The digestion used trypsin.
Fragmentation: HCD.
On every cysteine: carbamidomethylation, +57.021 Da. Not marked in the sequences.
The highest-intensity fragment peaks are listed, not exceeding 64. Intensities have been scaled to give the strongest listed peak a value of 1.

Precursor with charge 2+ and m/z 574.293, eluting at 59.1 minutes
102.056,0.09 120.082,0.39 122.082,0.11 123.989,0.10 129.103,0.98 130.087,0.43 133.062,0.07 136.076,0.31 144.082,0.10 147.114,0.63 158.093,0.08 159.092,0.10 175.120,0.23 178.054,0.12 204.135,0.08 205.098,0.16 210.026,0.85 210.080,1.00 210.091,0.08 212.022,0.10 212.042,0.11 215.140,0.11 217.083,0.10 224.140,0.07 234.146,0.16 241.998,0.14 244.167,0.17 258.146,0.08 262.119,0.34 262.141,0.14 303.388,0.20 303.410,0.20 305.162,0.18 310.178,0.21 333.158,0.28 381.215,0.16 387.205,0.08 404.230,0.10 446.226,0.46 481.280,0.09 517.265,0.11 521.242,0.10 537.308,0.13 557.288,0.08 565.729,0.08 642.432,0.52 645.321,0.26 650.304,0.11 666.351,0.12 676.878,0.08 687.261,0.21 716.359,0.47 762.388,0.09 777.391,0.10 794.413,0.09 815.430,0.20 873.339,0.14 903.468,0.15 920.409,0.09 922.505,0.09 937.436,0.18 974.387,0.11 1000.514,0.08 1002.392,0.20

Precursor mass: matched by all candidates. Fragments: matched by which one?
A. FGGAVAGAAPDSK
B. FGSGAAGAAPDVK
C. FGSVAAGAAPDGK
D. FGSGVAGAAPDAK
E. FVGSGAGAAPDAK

Answer: A
Matches among the b and y ions: 11 for A, 3 for B, 4 for C, 3 for D and 2 for E.

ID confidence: 99%
Fragment annotation:
immonium F: 120.08
y1-H2O: 129.10
y1-NH3: 130.09
y1: 147.11
b2: 205.10
y2: 234.15
b3: 262.12
a4: 305.16
b4: 333.16
y4: 446.23
y5: 517.27
y7: 645.32
y8: 716.36
y9: 815.43
y12: 1000.51